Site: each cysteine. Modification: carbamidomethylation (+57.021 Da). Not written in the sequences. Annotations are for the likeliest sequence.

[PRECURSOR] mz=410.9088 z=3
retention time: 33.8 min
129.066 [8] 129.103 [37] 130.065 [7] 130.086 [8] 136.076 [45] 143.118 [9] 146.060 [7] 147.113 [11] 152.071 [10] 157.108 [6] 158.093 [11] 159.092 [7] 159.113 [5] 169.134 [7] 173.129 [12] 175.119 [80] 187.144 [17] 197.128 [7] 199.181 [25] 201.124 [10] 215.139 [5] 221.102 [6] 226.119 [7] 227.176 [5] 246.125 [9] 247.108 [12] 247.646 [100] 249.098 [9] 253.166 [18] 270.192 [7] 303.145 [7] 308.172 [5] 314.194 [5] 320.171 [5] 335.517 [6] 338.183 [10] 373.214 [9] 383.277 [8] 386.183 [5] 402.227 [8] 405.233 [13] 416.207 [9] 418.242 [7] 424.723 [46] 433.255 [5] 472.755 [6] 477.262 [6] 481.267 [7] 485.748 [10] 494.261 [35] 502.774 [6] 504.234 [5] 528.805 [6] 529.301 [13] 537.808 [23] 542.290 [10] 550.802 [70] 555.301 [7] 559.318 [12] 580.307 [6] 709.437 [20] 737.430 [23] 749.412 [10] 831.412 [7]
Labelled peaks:
- 175.119: y1+ +R
- 247.646: y3++ +YR
- 424.723: y6++ +PQE
- 502.774: y7++ +R
- 335.517: y7+++
- 559.318: y8++ +L
- 373.214: y8+++
- 227.176: b2+ +LL
- 383.277: b3+ +R
- 737.430: b6+ +PQE
- 528.805: b8++ +YR
- 157.108: y1-H2O+
- 158.093: y1-NH3+
- 314.194: y2-NH3+
- 477.262: y3-NH3+
- 831.412: y6-NH3+
- 416.207: y6-NH3++
- 494.261: y7-NH3++
- 550.802: y8-NH3++
- 199.181: a2+
- 709.437: a6+
- 405.233: precursor-NH3+++
- 226.119: int. PQ
- 270.192: int. LR
- 320.171: int. YR
- 136.076: imm(Y)
Ranked matches:
1) LLRPQEYRR	very high, 99%
Elemental formula: C54H91N19O14
Monoisotopic mass: 1229.6993 Da
Precursor mass error: +4.3 ppm
Bond coverage: 5 of 8
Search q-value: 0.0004
Organism: Homo sapiens
Measured neutral mass: 1229.705 Da
Cleavage: one end was not made by the enzyme
Stretches of unproven order: P4-E6, Y7-R8

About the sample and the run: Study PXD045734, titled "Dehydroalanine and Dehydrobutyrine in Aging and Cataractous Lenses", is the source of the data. Organism(s): Homo sapiens. Conditions of this sample: material: lens fiber cells; extract: urea-insoluble fraction; lens region: inner nucleus. Proteolytic enzyme: trypsin. Instrument used: Q Exactive. Fragmentation used: HCD.